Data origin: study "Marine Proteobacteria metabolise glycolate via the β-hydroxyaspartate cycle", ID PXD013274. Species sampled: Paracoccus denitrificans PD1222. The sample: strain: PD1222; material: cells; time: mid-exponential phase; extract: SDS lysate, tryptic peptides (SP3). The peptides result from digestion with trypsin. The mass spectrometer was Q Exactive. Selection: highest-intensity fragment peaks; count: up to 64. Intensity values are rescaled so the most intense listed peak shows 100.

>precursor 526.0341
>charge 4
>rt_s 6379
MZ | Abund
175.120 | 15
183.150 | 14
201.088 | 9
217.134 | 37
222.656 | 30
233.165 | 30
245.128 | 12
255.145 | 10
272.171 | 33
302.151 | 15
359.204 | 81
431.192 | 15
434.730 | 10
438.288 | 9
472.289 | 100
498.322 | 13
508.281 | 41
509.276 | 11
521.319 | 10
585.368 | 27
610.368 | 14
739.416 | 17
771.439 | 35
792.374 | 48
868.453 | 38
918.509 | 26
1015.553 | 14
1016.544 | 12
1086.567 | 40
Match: ARPITAEEFAPFGELLSPR (secure, 99%)
Elemental formula: C96H149N25O28; Share of listed intensity explained: 79%; Source protein: Ureidoglycolate hydrolase (Pden_2103, A1B3V1); Species: Paracoccus denitrificans; Stretches of unproven order: A1-I4, T5-A6, F9-A10, G13-E14
Fragment assignments: 472.289 y4, 359.204 y3, 508.281 y9^2, 1086.567 b10, 868.453 b8, 217.134 PF-CO internal, 771.439 y7, 272.171 y2, 585.368 y5, 918.509 y8, 739.416 b7, 431.192 PFGE internal, 175.120 y1, 302.151 PFG internal, 1015.553 y9, 610.368 b6, 245.128 PF internal, 255.145 y2-NH3, 434.730 b8^2, 521.319 b5-H2O, 438.288 b4, 201.088 AE internal